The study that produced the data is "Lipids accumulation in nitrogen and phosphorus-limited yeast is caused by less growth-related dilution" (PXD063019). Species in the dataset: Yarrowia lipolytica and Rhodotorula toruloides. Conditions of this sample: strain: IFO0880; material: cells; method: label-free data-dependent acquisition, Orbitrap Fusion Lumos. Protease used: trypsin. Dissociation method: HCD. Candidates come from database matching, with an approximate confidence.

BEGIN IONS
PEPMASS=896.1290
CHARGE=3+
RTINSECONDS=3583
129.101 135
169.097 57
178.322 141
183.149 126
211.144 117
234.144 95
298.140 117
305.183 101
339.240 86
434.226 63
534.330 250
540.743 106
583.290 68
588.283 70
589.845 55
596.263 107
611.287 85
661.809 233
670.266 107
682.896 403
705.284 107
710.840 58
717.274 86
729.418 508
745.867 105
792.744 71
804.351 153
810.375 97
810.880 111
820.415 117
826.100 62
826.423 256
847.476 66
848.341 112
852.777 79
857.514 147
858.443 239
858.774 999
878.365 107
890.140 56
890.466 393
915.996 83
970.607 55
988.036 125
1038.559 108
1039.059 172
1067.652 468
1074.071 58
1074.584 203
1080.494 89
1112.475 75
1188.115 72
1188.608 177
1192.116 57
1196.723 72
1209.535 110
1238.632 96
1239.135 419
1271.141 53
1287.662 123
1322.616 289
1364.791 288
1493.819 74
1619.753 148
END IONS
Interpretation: LPTC(+125.05)ATGSHSLEPAEPLKPVVEASK
How sure: 99%
Modifications: N-ethylmaleimide on C4
Observed mass: 2685.365 Da
Order taken from the database: G7-S8, P13-A14, P19-V21, S24-K25
Fragment annotation:
| m/z | ion |
|---|---|
| 234.144 | y2 |
| 305.183 | y3 |
| 434.226 | y4 |
| 729.418 | y7 |
| 857.514 | y8 |
| 970.607 | y9 |
| 1067.652 | y10 |
| 534.330 | y10++ |
| 1364.791 | y13 |
| 682.896 | y13++ |
| 1493.819 | y14 |
| 847.476 | y16++ |
| 915.996 | y17++ |
| 988.036 | y19++ |
| 1038.559 | y20++ |
| 1074.071 | y21++ |
| 1188.115 | y22++ |
| 1238.632 | y23++ |
| 858.443 | y24+++ |
| 211.144 | b2 |
| 611.287 | b5 |
| 1080.494 | b10 |
| 540.743 | b10++ |
| 1322.616 | b12 |
| 661.809 | b12++ |
| 745.867 | b14++ |
| 1619.753 | b15 |
| 810.375 | b15++ |
| 129.101 | y1-H2O |
| 589.845 | y11-H2O++ |
| 588.283 | b11-H2O++ |
| 183.149 | a2 |
| 583.290 | a5 |
| 890.140 | prec-H2O+++ |
| 890.466 | prec-NH3+++ |
| 169.097 | int(PA) |
| 298.140 | int(EPA) |
| 339.240 | int(PLK) |
| 810.880 | b15++ 13C |
| 1039.059 | y20++ 13C |
| 1188.608 | y22++ 13C |